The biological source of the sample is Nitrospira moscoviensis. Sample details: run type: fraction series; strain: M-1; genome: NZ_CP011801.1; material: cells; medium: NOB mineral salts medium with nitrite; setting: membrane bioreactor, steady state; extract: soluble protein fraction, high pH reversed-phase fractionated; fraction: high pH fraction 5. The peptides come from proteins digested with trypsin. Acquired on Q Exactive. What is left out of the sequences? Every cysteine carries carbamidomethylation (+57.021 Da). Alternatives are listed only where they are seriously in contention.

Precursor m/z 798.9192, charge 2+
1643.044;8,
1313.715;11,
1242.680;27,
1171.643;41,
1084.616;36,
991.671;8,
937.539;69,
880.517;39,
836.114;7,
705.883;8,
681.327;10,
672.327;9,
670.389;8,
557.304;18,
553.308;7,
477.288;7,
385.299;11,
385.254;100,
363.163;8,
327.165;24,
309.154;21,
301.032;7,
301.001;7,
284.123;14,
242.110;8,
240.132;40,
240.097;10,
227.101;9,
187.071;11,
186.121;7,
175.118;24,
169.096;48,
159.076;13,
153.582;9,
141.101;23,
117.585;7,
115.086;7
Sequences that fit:
#1 GEPAASFGPLIGDPIR (prob. 99%)
Formula: C72H113N19O22 | Monoisotopic mass: 1595.8308 Da | Mass error: -4.3 ppm | Matched intensity: 79% | Backbone bonds with an ion: 11 of 15 | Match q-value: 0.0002 | Protein match: Adenosyl-chloride synthase (NITMOv2_3319, A0A0K2GGF8) | Residues whose order the peaks leave open: G1-E2, P9-L10, G12-D13, P14-I15
Peak annotations:
1643.044;8 ?,
1313.715;11 y(13),
1242.680;27 y(12),
1171.643;41 y(11),
1084.616;36 y(10),
991.671;8 ?,
937.539;69 y(9),
880.517;39 y(8),
836.114;7 ?,
705.883;8 y(14)++,
681.327;10 ?,
672.327;9 ?,
670.389;8 y(6),
557.304;18 y(5),
553.308;7 ?,
477.288;7 ?,
385.299;11 ?,
385.254;100 y(3),
363.163;8 internal-ASFG,
327.165;24 internal-PAAS,
309.154;21 ?,
301.032;7 ?,
301.001;7 ?,
284.123;14 b(3),
242.110;8 ?,
240.132;40 internal-PAA,
240.097;10 ?,
227.101;9 internal-EP,
187.071;11 b(2),
186.121;7 ?,
175.118;24 y(1),
169.096;48 internal-PA,
159.076;13 a(2),
153.582;9 ?,
141.101;23 internal-PA-CO,
117.585;7 ?,
115.086;7 ?